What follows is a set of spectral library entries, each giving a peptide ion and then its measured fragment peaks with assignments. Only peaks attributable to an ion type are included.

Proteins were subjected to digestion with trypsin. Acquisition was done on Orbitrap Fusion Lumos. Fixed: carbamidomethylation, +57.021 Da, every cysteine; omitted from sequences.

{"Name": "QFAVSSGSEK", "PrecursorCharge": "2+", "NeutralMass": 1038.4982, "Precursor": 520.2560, "mz": [101.071, 102.055, 120.081, 129.102, 130.086, 143.118, 147.113, 171.113, 187.107, 191.118, 219.112, 248.138, 258.146, 276.129, 276.159, 329.159, 330.143, 347.171, 363.186, 402.202, 420.208, 428.227, 507.239, 576.261, 594.271, 693.340, 746.350, 764.376, 875.381, 911.441], "intensity": [25, 20, 331, 148, 85, 94, 133, 41, 24, 198, 45, 185, 62, 34, 30, 85, 136, 83, 41, 34, 80, 56, 212, 68, 999, 313, 71, 585, 41, 58], "annotation": ["a1", "E immonium", "F immonium", "y1-H2O", "y1-NH3", "int(AV-CO)", "y1", "int(AV)", "int(VS)", "int(FA-CO)", "int(FA)", "a2", "y2-H2O", "b2", "y2", "b3-H2O", "b3-NH3", "b3", "y3", "y4-H2O", "y4", "b4-H2O", "y5", "y6-H2O", "y6", "y7", "b8-H2O", "y8", "b9-H2O", "y9"]}
Match confidence: firm